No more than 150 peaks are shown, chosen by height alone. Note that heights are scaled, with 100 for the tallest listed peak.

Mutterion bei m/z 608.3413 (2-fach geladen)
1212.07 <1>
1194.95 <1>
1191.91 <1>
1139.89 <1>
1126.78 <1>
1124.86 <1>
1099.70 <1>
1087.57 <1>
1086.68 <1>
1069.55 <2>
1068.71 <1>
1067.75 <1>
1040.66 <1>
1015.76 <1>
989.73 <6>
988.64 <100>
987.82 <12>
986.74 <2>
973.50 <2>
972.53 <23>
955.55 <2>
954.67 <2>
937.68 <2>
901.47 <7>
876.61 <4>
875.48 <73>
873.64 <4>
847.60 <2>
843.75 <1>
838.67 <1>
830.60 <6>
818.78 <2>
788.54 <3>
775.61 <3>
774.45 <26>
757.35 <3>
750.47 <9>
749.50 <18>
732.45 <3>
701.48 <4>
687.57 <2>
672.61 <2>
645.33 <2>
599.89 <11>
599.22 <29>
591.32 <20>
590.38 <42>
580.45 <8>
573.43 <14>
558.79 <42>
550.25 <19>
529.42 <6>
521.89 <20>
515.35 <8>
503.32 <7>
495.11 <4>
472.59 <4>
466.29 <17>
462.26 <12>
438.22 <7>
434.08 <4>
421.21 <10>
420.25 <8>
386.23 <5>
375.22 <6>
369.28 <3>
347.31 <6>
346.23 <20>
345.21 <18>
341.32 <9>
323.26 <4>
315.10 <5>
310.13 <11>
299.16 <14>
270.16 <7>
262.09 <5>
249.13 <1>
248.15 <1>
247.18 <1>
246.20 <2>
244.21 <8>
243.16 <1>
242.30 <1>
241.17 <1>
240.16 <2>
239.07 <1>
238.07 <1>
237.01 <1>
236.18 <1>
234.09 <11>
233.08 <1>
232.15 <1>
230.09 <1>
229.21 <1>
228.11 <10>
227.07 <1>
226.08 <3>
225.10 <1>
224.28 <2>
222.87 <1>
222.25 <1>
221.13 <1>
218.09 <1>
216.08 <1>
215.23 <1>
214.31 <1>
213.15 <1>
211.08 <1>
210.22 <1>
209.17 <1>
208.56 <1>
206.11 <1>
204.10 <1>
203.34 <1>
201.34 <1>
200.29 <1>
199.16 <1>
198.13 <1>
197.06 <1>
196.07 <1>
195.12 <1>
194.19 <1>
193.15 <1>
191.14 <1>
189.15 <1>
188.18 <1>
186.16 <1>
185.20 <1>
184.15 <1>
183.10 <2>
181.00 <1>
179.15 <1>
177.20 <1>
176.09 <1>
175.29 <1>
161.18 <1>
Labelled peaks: y2 244.21 | y4 386.23 | y5 515.35 | y7 774.45 | y8 875.48 | y8^2 438.22 | y9 988.64 | y10^2 558.79 | b2 228.11 | b3 341.32 | b6 701.48 | b7 830.60 | b8 901.47 | b9 972.53 | y4-NH3 369.28 | y7-NH3 757.35 | b3-H2O 323.26 | b9-NH3 955.55 | precursor-H2O^2 599.22 | y7 iso1 775.61 | y8 iso1 876.61 | b9 iso1 973.50 | y9 iso1 989.73
Sequence: VKITC[Carbamidomethyl]VEAAPK
Conf.: 95%
Chemical formula: C53H94N14O16S; Calculated mass: 1214.6693 Da; Explained intensity: 48%; Bond coverage: 8 of 10; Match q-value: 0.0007; Taxon: Staphylococcus aureus; Measured neutral mass: 1214.668 Da; Residues whose order the peaks leave open: C5-V6, P10-K11

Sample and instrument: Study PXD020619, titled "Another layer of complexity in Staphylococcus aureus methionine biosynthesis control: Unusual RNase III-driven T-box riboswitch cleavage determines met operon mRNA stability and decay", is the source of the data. Species sampled: Staphylococcus aureus subsp. aureus str. Newman. Digestion protease: trypsin. Expect fragment mass errors of up to 0.5 m/z.